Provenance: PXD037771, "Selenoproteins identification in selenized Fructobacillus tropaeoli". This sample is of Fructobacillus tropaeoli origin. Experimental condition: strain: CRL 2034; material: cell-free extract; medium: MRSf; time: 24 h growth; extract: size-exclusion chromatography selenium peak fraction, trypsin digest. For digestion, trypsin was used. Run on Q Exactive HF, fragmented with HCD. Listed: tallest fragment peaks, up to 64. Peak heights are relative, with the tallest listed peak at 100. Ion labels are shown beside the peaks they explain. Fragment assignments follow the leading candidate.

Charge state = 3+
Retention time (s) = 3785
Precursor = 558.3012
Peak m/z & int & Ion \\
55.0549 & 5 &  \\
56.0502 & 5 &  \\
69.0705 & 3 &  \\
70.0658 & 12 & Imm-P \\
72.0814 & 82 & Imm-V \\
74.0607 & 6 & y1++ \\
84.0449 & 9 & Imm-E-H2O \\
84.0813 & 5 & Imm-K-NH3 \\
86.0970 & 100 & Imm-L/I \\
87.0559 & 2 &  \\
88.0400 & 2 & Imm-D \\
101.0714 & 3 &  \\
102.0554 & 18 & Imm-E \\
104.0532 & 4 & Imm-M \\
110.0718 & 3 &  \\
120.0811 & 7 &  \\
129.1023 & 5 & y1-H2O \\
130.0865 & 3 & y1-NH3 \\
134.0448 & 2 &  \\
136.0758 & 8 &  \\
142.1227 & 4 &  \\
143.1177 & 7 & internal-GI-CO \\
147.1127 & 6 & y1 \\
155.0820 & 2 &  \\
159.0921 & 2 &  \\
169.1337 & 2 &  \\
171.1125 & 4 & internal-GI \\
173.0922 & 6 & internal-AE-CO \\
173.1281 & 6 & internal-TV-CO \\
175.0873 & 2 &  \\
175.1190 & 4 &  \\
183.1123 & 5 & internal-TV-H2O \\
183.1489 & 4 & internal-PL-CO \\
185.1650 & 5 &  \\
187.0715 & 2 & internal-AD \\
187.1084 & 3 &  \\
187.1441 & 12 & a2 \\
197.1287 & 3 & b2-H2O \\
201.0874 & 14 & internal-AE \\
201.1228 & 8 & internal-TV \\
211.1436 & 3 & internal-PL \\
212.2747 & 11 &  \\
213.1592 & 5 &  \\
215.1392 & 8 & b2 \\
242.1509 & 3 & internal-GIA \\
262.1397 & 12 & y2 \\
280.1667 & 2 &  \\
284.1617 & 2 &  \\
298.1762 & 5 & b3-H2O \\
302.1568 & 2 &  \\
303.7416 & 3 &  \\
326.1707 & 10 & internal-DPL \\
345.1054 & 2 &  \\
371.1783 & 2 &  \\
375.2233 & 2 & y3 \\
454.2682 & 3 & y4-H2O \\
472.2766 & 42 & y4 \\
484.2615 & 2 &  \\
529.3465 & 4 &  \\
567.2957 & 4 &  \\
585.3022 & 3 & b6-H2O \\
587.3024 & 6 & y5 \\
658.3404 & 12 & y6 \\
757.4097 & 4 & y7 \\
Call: LTTVMGIAEVADPLDK 99%
Modified residues: none; Molecular formula: C73H125N17O25S; Calculated monoisotopic mass: 1671.8753 Da; Error: +3.8 ppm; Bonds covered: 8 of 15; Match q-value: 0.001; Source protein: IMP dehydrogenase/GMP reductase (GuaB) (R53137_KAKDMLNK_00532, A0ABM9MRT8); Protein positions: 204-219; Species: Fructobacillus tropaeoli; Termini: one end was not made by the enzyme; Residues the ladder does not order: L1-T2, T3-E9